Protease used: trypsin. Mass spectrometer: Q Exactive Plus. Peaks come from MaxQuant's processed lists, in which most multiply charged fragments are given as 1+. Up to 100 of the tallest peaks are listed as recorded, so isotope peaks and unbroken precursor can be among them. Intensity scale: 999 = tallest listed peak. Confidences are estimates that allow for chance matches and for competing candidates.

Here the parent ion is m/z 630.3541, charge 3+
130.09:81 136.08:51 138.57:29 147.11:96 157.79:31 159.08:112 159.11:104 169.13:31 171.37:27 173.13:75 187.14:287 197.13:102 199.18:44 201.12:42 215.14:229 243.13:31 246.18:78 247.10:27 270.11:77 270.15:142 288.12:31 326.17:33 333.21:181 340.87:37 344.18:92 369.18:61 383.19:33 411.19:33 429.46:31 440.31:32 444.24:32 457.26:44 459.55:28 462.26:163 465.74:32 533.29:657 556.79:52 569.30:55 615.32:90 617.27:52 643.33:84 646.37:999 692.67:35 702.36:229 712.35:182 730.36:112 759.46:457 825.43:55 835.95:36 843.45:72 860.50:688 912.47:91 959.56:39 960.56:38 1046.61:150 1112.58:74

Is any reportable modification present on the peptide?
Yes, modified as follows: carbamidomethylation on E5.

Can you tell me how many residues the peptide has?
It has 17 residues.

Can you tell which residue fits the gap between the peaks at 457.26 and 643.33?
Between the peaks lies a gap of 186.07, matching glutamate (E) with carbamidomethylation, for which the residue mass is 186.06.

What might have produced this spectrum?
LTEIE(+57.02)SLSVTLLAESVK - highly likely, 90%

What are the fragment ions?
  130.09 y1-NH3
  147.11 y1
  173.13 int SL-CO
  187.14 a2
  197.13 b2-H2O
  201.12 int SL
  215.14 b2
  243.13 int EI
  246.18 y2
  270.11 int AES-H2O
  288.12 int AES
  326.17 b3-H2O
  333.21 y3
  344.18 b3
  444.24 y4-H2O
  457.26 b4
  462.26 y4
  533.29 y5
  643.33 b5
  646.37 y6
  712.35 b6-H2O
  730.36 b6
  759.46 y7
  825.43 b7-H2O
  843.45 b7
  860.50 y8
  912.47 b8-H2O
  959.56 y9
  1046.61 y10
  1112.58 b10-H2O

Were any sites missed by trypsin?
The peptide contains none.

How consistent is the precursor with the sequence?
Error 0.0 ppm vs. calculated m/z 630.3541.

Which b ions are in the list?
b2, b3, b4, b5, b6 and b7.